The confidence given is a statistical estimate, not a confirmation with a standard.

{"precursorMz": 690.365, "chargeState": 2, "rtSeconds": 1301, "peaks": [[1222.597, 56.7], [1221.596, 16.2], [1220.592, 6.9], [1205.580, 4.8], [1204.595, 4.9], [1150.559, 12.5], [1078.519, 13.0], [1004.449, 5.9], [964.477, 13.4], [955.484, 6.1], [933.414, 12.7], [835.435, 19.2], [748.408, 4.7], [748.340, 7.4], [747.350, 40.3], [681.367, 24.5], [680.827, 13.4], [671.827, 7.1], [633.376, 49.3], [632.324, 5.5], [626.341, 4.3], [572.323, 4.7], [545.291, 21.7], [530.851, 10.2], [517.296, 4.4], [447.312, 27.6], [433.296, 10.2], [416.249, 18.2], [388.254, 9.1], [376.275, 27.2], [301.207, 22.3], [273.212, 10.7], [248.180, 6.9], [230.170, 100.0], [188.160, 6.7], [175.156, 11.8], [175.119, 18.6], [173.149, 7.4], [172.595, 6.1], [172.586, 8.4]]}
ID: (tmt)-WESN(deam)GEAK(tmt)
Probability: 99%
Alternatives: none found
Elemental formula: C55[13C]8H96N12[15N]2O20
Calculated mass: 1378.7134 Da
Intensity explained: 54%
Backbone bonds with an ion: 6 of 7
Protein: Uncharacterized protein (DQK91_11690, A0A6P1ZI58)
Protein positions: 44-51
Protein's organism: Oceanidesulfovibrio marinus
Order taken from the database: G5-E6
Peak identities:
mz,ion
376.275,y1
447.312,y2
633.376,y4
748.408,y5
835.435,y6
964.477,y7
416.249,b1
545.291,b2
632.324,b3
747.350,b4
933.414,b6
1004.449,b7
388.254,a1
517.296,a2
230.170,tag ion

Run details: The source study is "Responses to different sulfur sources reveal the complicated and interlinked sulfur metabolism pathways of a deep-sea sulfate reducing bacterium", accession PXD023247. In terms of species, the sample is from Oceanidesulfovibrio marinus. Digestion enzyme: trypsin. Setup: Q Exactive Plus, HCD.